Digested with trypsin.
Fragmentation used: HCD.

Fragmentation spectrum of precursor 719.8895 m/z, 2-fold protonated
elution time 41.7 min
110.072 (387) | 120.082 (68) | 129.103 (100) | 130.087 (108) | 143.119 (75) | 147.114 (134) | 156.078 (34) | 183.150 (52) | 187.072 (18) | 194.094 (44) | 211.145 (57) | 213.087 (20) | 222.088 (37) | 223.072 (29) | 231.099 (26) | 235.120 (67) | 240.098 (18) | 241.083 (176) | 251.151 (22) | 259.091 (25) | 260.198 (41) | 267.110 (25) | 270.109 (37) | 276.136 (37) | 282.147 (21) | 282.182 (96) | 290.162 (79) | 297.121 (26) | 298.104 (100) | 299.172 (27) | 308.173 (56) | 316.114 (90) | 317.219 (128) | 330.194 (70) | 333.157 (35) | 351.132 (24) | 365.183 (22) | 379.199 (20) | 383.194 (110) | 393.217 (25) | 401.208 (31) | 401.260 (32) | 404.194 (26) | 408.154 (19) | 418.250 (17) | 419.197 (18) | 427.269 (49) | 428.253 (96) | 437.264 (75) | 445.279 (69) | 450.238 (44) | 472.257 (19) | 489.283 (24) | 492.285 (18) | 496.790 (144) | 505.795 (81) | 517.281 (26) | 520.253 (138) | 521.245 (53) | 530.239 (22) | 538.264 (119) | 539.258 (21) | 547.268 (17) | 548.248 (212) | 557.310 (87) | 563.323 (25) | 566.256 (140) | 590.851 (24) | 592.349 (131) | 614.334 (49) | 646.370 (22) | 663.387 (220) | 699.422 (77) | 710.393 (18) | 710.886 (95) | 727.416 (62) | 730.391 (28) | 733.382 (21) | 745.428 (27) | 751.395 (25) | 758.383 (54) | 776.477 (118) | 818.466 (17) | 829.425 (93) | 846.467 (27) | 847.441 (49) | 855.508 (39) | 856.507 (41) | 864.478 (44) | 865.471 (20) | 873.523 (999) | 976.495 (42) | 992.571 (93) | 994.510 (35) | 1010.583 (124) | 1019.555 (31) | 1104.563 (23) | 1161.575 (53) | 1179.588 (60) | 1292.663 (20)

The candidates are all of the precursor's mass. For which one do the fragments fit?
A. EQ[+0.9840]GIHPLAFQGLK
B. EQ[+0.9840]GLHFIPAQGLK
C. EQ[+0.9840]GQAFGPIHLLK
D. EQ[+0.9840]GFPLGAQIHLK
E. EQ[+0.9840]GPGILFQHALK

The answer is EQ[+0.9840]GIHPLAFQGLK, option A. Matched b and y ion counts: 19 for A, 15 for B, 7 for C, 7 for D and 8 for E.

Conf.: 99%
Peak identities:
- Imm-H, 110.072
- Imm-F, 120.082
- y1-H2O, 129.103
- y1-NH3, 130.087
- y1, 147.114
- internal PL-CO, 183.150
- internal Q[+0.9840]G, 187.072
- internal PL, 211.145
- a2, 231.099
- internal HP, 235.120
- b2-H2O, 241.083
- internal IH, 251.151
- b2, 259.091
- y2, 260.198
- internal FQ, 276.136
- internal PLA, 282.182
- b3-H2O, 298.104
- internal QGL, 299.172
- internal GIH, 308.173
- b3, 316.114
- y3, 317.219
- internal FQG, 333.157
- internal AFQG, 404.194
- y4-H2O, 427.269
- y4-NH3, 428.253
- y8 2+, 437.264
- y4, 445.279
- y9 2+, 505.795
- a5, 538.264
- b5-H2O, 548.248
- internal PLAFQ, 557.310
- b5, 566.256
- y11 2+, 590.851
- y5, 592.349
- internal PLAFQG, 614.334
- y6, 663.387
- p-H2O 2+, 710.886
- b7-H2O, 758.383
- y7, 776.477
- b8-H2O, 829.425
- b8, 847.441
- y8-NH3, 856.507
- y8, 873.523
- b9-H2O, 976.495
- b9, 994.510
- y9, 1010.583
- b10-H2O, 1104.563
- b11-H2O, 1161.575
- b11, 1179.588
- b12, 1292.663